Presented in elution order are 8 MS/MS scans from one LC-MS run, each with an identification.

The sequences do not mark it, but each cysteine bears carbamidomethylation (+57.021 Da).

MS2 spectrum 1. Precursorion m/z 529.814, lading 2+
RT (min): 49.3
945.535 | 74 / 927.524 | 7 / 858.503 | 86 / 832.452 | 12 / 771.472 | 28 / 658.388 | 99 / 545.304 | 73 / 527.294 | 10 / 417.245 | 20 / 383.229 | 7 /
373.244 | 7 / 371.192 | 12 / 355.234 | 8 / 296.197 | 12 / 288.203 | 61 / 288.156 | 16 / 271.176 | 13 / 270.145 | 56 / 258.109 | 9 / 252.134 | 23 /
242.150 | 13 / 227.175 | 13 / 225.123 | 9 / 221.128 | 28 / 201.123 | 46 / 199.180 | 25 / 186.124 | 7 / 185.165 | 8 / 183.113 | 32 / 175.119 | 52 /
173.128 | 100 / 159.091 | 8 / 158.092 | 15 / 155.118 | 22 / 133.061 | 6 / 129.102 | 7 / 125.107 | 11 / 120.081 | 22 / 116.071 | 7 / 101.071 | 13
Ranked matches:
1. LSSLLQEIR	99%
Theoretical neutral mass: 1057.6132 Da | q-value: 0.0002 | From protein: Uncharacterized protein (Synpcc7942_0013, Q31SC4) | Location: 17-25 | Species: Synechococcus elongatus | Order not shown by the fragments: none
Fragment assignments:
945.535 | 74 y8 / 927.524 | 7 y8-H2O / 858.503 | 86 y7 / 832.452 | 12 none / 771.472 | 28 y6 / 658.388 | 99 y5 / 545.304 | 73 y4 / 527.294 | 10 y4-H2O / 417.245 | 20 y3 / 383.229 | 7 b4-H2O /
373.244 | 7 none / 371.192 | 12 internal LQE / 355.234 | 8 internal LLQ / 296.197 | 12 none / 288.203 | 61 y2 / 288.156 | 16 b3 / 271.176 | 13 y2-NH3 / 270.145 | 56 b3-H2O / 258.109 | 9 internal QE / 252.134 | 23 none /
242.150 | 13 internal LQ / 227.175 | 13 internal LL / 225.123 | 9 none / 221.128 | 28 none / 201.123 | 46 b2 / 199.180 | 25 internal LL-CO / 186.124 | 7 none / 185.165 | 8 none / 183.113 | 32 b2-H2O / 175.119 | 52 y1 /
173.128 | 100 a2 / 159.091 | 8 none / 158.092 | 15 y1-NH3 / 155.118 | 22 none / 133.061 | 6 none / 129.102 | 7 none / 125.107 | 11 none / 120.081 | 22 none / 116.071 | 7 none / 101.071 | 13 immonium Q

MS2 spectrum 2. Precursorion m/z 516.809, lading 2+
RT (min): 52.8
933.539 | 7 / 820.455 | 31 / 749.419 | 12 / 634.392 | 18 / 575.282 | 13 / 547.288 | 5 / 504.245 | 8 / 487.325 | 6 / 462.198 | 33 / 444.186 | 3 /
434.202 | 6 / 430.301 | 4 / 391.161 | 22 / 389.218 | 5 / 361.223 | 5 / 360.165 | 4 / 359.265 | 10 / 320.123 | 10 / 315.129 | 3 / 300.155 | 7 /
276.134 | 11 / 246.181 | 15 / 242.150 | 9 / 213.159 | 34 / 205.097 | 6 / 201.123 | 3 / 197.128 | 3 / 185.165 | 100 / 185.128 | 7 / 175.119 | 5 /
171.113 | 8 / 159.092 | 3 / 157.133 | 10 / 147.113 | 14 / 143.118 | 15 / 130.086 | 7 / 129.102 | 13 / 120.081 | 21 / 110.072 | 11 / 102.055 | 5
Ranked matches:
1. VLADFGAIVK	99%
Theoretical neutral mass: 1031.6015 Da | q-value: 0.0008 | Order not shown by the fragments: none
Fragment assignments:
933.539 | 7 y9 / 820.455 | 31 y8 / 749.419 | 12 y7 / 634.392 | 18 y6 / 575.282 | 13 none / 547.288 | 5 none / 504.245 | 8 none / 487.325 | 6 y5 / 462.198 | 33 none / 444.186 | 3 none /
434.202 | 6 none / 430.301 | 4 y4 / 391.161 | 22 internal ADFG / 389.218 | 5 internal FGAI / 361.223 | 5 none / 360.165 | 4 none / 359.265 | 10 y3 / 320.123 | 10 internal DFG / 315.129 | 3 none / 300.155 | 7 internal LAD /
276.134 | 11 internal FGA / 246.181 | 15 y2 / 242.150 | 9 internal GAI / 213.159 | 34 b2 / 205.097 | 6 internal FG / 201.123 | 3 none / 197.128 | 3 none / 185.165 | 100 a2 / 185.128 | 7 internal LA / 175.119 | 5 none /
171.113 | 8 none / 159.092 | 3 none / 157.133 | 10 internal LA-CO / 147.113 | 14 y1 / 143.118 | 15 none / 130.086 | 7 y1-NH3 / 129.102 | 13 y1-H2O / 120.081 | 21 immonium F / 110.072 | 11 none / 102.055 | 5 none

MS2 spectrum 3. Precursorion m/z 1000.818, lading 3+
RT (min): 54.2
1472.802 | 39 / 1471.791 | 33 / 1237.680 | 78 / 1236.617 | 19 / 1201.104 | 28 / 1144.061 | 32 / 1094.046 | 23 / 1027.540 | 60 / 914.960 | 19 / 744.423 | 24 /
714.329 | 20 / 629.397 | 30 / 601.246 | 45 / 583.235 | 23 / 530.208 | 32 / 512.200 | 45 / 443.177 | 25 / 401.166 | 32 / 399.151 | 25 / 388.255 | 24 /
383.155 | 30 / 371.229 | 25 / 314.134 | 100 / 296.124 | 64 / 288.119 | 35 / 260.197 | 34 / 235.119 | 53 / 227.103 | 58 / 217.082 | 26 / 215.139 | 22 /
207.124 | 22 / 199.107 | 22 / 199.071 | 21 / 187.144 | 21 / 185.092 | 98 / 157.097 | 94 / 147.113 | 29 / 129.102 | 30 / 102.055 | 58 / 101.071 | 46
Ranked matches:
1. SPESEALTLEDDNQPHPLPADDLQQIK	99%
Theoretical neutral mass: 2999.4360 Da | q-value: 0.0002 | Order not shown by the fragments: S1-P2, T8-D11, D12-Q14, P15-H16, P17-L18, P19-D21, L23-Q24
Fragment assignments:
1472.802 | 39 y13 isotope / 1471.791 | 33 y13 / 1237.680 | 78 y11 / 1236.617 | 19 none / 1201.104 | 28 none / 1144.061 | 32 y20++ / 1094.046 | 23 none / 1027.540 | 60 y9 / 914.960 | 19 y16++ / 744.423 | 24 y6 /
714.329 | 20 b7 / 629.397 | 30 y5 / 601.246 | 45 b6 / 583.235 | 23 b6-H2O / 530.208 | 32 b5 / 512.200 | 45 b5-H2O / 443.177 | 25 internal PESE / 401.166 | 32 b4 / 399.151 | 25 internal PADD / 388.255 | 24 y3 /
383.155 | 30 b4-H2O / 371.229 | 25 y3-NH3 / 314.134 | 100 b3 / 296.124 | 64 b3-H2O / 288.119 | 35 internal SEA / 260.197 | 34 y2 / 235.119 | 53 internal PH / 227.103 | 58 internal PE / 217.082 | 26 internal ES / 215.139 | 22 internal LT /
207.124 | 22 internal PH-CO / 199.107 | 22 internal PE-CO / 199.071 | 21 internal ES-H2O / 187.144 | 21 internal LT-CO / 185.092 | 98 b2 / 157.097 | 94 a2 / 147.113 | 29 y1 / 129.102 | 30 y1-H2O / 102.055 | 58 immonium E / 101.071 | 46 immonium Q

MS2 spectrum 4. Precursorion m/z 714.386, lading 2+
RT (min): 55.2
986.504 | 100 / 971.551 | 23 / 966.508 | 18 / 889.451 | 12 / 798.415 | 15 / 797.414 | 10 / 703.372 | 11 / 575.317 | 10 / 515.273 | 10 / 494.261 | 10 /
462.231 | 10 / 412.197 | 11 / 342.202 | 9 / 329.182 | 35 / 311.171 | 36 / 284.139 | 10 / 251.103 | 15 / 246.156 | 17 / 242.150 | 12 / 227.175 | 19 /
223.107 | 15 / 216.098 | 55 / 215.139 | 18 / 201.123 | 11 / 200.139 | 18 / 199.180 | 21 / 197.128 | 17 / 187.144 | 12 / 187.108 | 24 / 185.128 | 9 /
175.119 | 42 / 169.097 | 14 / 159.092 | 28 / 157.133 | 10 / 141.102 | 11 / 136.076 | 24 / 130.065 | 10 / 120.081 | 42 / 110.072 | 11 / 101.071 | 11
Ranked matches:
1. LTNLPWQLSEAR	99%
Theoretical neutral mass: 1426.7569 Da | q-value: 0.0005 | From protein: Glucokinase (glk, Q31RR6) | Location: 80-91 | Species: Synechococcus elongatus | Order not shown by the fragments: L1-T2, S9-E10
Fragment assignments:
986.504 | 100 y8 / 971.551 | 23 none / 966.508 | 18 none / 889.451 | 12 y7 / 798.415 | 15 none / 797.414 | 10 none / 703.372 | 11 y6 / 575.317 | 10 y5 / 515.273 | 10 none / 494.261 | 10 none /
462.231 | 10 y4 / 412.197 | 11 internal PWQ / 342.202 | 9 none / 329.182 | 35 b3 / 311.171 | 36 b3-H2O / 284.139 | 10 internal PW / 251.103 | 15 none / 246.156 | 17 y2 / 242.150 | 12 internal QL / 227.175 | 19 none /
223.107 | 15 none / 216.098 | 55 internal TN / 215.139 | 18 b2 / 201.123 | 11 internal LS / 200.139 | 18 none / 199.180 | 21 none / 197.128 | 17 b2-H2O / 187.144 | 12 a2 / 187.108 | 24 none / 185.128 | 9 none /
175.119 | 42 y1 / 169.097 | 14 none / 159.092 | 28 immonium W / 157.133 | 10 none / 141.102 | 11 none / 136.076 | 24 none / 130.065 | 10 none / 120.081 | 42 none / 110.072 | 11 none / 101.071 | 11 immonium Q

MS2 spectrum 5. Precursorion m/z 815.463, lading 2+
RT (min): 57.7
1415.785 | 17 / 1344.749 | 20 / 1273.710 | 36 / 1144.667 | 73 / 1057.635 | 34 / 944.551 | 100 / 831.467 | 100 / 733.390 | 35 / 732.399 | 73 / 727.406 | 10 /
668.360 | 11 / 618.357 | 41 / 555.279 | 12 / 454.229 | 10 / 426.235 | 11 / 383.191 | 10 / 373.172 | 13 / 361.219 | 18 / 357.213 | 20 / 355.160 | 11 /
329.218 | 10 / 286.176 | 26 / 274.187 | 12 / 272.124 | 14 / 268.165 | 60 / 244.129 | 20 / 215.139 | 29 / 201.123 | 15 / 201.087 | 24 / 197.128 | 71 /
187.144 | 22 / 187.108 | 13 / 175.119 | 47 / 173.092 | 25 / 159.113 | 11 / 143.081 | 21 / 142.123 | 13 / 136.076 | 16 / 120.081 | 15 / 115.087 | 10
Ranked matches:
1. LTAAESLLVNGSISVR	99%
Theoretical neutral mass: 1628.9097 Da | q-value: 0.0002 | Order not shown by the fragments: L1-T2, G11-I13
Fragment assignments:
1415.785 | 17 y14 / 1344.749 | 20 y13 / 1273.710 | 36 y12 / 1144.667 | 73 y11 / 1057.635 | 34 y10 / 944.551 | 100 y9 / 831.467 | 100 y8 / 733.390 | 35 none / 732.399 | 73 y7 / 727.406 | 10 none /
668.360 | 11 b7-H2O / 618.357 | 41 y6 / 555.279 | 12 b6-H2O / 454.229 | 10 none / 426.235 | 11 none / 383.191 | 10 none / 373.172 | 13 internal TAAE / 361.219 | 18 y3 / 357.213 | 20 b4 / 355.160 | 11 none /
329.218 | 10 a4 / 286.176 | 26 b3 / 274.187 | 12 y2 / 272.124 | 14 internal AAE / 268.165 | 60 b3-H2O / 244.129 | 20 internal TAA / 215.139 | 29 b2 / 201.123 | 15 internal SL / 201.087 | 24 internal AE / 197.128 | 71 b2-H2O /
187.144 | 22 a2 / 187.108 | 13 internal SV / 175.119 | 47 y1 / 173.092 | 25 internal TA / 159.113 | 11 internal SV-CO / 143.081 | 21 internal AA / 142.123 | 13 none / 136.076 | 16 none / 120.081 | 15 none / 115.087 | 10 internal AA-CO

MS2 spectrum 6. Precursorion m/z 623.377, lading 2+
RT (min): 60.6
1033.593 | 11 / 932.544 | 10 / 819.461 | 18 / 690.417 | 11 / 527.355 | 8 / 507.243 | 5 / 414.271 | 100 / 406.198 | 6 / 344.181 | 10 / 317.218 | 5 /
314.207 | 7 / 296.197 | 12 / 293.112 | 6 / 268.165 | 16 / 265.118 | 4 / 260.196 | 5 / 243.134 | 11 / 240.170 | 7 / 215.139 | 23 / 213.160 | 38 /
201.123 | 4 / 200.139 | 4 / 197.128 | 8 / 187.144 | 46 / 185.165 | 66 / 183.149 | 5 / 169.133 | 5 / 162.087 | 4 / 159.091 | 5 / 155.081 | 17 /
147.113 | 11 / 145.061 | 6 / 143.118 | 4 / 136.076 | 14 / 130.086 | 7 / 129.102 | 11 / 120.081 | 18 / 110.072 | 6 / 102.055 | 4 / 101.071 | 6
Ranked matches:
1. VLTLEYLPGIK	99%
Theoretical neutral mass: 1244.7380 Da | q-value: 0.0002 | From protein: ABC1 atypical kinase-like domain-containing protein (Synpcc7942_0868, Q31PX1) | Location: 264-274 | Species: Synechococcus elongatus | Order not shown by the fragments: V1-L2
Fragment assignments:
1033.593 | 11 y9 / 932.544 | 10 y8 / 819.461 | 18 y7 / 690.417 | 11 y6 / 527.355 | 8 y5 / 507.243 | 5 internal TLEY / 414.271 | 100 y4 / 406.198 | 6 internal LEY / 344.181 | 10 internal TLE / 317.218 | 5 y3 /
314.207 | 7 b3 / 296.197 | 12 b3-H2O / 293.112 | 6 internal EY / 268.165 | 16 internal LPG / 265.118 | 4 internal EY-CO / 260.196 | 5 y2 / 243.134 | 11 internal LE / 240.170 | 7 none / 215.139 | 23 internal LT / 213.160 | 38 b2 /
201.123 | 4 none / 200.139 | 4 none / 197.128 | 8 internal LT-H2O / 187.144 | 46 internal LT-CO / 185.165 | 66 a2 / 183.149 | 5 none / 169.133 | 5 none / 162.087 | 4 none / 159.091 | 5 none / 155.081 | 17 internal PG /
147.113 | 11 y1 / 145.061 | 6 none / 143.118 | 4 none / 136.076 | 14 immonium Y / 130.086 | 7 y1-NH3 / 129.102 | 11 y1-H2O / 120.081 | 18 none / 110.072 | 6 none / 102.055 | 4 immonium E / 101.071 | 6 none

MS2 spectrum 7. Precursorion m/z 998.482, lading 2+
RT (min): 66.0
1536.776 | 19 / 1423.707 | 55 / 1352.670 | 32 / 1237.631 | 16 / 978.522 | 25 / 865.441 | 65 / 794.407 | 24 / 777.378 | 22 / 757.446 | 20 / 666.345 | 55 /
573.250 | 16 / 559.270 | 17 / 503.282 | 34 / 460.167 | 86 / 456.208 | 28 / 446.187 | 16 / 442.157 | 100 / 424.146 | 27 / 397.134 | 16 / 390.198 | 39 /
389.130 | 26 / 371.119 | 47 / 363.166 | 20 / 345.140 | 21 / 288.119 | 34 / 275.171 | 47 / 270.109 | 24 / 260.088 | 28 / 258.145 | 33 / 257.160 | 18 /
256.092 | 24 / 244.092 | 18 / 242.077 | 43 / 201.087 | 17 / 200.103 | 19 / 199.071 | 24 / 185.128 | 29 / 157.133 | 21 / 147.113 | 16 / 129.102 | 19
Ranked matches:
1. DGSEAIADSTAIAQYLDQK	99%
Theoretical neutral mass: 1994.9433 Da | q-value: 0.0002 | From protein: Glutathione S-transferase (Synpcc7942_0788, Q31Q49) | Location: 55-73 | Species: Synechococcus elongatus | Order not shown by the fragments: D1-S3, S9-A11
Fragment assignments:
1536.776 | 19 y14 / 1423.707 | 55 y13 / 1352.670 | 32 y12 / 1237.631 | 16 y11 / 978.522 | 25 y8 / 865.441 | 65 y7 / 794.407 | 24 y6 / 777.378 | 22 y6-NH3 / 757.446 | 20 none / 666.345 | 55 y5 /
573.250 | 16 b6 / 559.270 | 17 none / 503.282 | 34 y4 / 460.167 | 86 b5 / 456.208 | 28 none / 446.187 | 16 none / 442.157 | 100 b5-H2O / 424.146 | 27 none / 397.134 | 16 none / 390.198 | 39 y3 /
389.130 | 26 b4 / 371.119 | 47 b4-H2O / 363.166 | 20 internal AQY / 345.140 | 21 internal GSEA / 288.119 | 34 internal SEA / 275.171 | 47 y2 / 270.109 | 24 internal SEA-H2O / 260.088 | 28 b3 / 258.145 | 33 y2-NH3 / 257.160 | 18 y2-H2O /
256.092 | 24 none / 244.092 | 18 internal DQ / 242.077 | 43 b3-H2O / 201.087 | 17 internal EA / 200.103 | 19 internal AQ / 199.071 | 24 none / 185.128 | 29 internal AI / 157.133 | 21 internal AI-CO / 147.113 | 16 y1 / 129.102 | 19 y1-H2O

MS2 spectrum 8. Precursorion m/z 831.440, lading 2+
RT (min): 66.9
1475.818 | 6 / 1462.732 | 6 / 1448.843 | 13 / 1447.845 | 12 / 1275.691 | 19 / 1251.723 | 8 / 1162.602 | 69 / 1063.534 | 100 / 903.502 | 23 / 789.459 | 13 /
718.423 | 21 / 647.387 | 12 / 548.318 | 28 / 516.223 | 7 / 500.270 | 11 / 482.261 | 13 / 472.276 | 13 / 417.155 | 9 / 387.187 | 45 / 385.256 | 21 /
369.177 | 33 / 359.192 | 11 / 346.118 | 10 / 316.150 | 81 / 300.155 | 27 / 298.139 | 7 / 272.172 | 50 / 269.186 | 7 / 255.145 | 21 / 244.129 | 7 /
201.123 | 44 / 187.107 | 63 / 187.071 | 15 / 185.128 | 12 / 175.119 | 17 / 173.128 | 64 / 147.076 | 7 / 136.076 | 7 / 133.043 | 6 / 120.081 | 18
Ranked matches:
1. SLDALVCNAAVYLPR	99%
Theoretical neutral mass: 1660.8607 Da | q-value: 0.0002 | Order not shown by the fragments: S1-L2
Fragment assignments:
1475.818 | 6 none / 1462.732 | 6 none / 1448.843 | 13 none / 1447.845 | 12 none / 1275.691 | 19 y11 / 1251.723 | 8 none / 1162.602 | 69 y10 / 1063.534 | 100 y9 / 903.502 | 23 y8 / 789.459 | 13 y7 /
718.423 | 21 y6 / 647.387 | 12 y5 / 548.318 | 28 y4 / 516.223 | 7 none / 500.270 | 11 b5 / 482.261 | 13 b5-H2O / 472.276 | 13 a5 / 417.155 | 9 internal CNAA / 387.187 | 45 b4 / 385.256 | 21 y3 /
369.177 | 33 b4-H2O / 359.192 | 11 a4 / 346.118 | 10 internal CNA / 316.150 | 81 b3 / 300.155 | 27 internal LDA / 298.139 | 7 b3-H2O / 272.172 | 50 y2 / 269.186 | 7 none / 255.145 | 21 y2-NH3 / 244.129 | 7 none /
201.123 | 44 b2 / 187.107 | 63 none / 187.071 | 15 internal DA / 185.128 | 12 internal AL / 175.119 | 17 y1 / 173.128 | 64 a2 / 147.076 | 7 none / 136.076 | 7 immonium Y / 133.043 | 6 immonium C(cam) / 120.081 | 18 none

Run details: This sample is of Synechococcus elongatus PCC 7942 = FACHB-805 origin. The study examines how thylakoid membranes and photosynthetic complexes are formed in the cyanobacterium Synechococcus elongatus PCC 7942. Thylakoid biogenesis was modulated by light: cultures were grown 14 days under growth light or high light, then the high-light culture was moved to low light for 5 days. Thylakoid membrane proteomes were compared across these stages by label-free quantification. The sample: strain: PCC 7942; material: isolated thylakoid membranes; genotype: wild type; medium: BG11; treatment: growth light (40 µmol photons m-2 s-1); time: 14 days. The enzyme used for digestion was trypsin. Instrument | Q Exactive.